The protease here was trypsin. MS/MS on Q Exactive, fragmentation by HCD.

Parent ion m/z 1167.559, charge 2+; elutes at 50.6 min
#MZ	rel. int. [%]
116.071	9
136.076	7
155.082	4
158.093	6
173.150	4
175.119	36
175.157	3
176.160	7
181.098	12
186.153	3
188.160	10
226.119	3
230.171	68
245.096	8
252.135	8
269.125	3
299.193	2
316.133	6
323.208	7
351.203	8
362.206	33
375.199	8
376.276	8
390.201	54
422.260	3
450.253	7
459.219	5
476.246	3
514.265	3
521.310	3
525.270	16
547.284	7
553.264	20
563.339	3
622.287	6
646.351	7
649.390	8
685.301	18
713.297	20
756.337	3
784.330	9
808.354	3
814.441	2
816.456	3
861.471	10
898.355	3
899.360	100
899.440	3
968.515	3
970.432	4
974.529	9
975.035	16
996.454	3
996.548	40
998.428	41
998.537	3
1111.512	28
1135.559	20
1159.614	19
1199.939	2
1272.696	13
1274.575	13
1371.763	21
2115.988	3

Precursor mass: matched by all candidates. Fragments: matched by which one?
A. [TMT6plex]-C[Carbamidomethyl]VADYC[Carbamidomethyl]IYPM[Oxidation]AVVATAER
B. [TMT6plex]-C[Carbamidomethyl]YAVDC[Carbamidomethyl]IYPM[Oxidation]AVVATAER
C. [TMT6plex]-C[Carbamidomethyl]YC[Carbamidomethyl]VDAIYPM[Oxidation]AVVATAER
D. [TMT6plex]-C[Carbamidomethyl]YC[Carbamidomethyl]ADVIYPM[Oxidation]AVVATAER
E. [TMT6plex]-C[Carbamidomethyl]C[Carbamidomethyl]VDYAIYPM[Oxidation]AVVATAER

Option D: [TMT6plex]-C[Carbamidomethyl]YC[Carbamidomethyl]ADVIYPM[Oxidation]AVVATAER.

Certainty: 99%
Ion assignments: y1 175.119, y3 375.199, y4 476.246, y5 547.284, y6 646.351, y8 816.456, b1 390.201, b2 553.264, b3 713.297, b4 784.330, b5 899.360, b6 998.428, b7 1111.512, b8 1274.575, y1-NH3 158.093, y4-NH3 459.219, y10-CH4SO 996.548, y11-CH4SO 1159.614, y12-CH4SO 1272.696, y13-CH4SO 1371.763, a1 362.206, a2 525.270, a3 685.301, a4 756.337, a6 970.432, p-CH4SO++ 1135.559, internal PM[Oxidation] 245.096, internal PM[Oxidation]A 316.133, imm(Y) 136.076, intact tag 230.171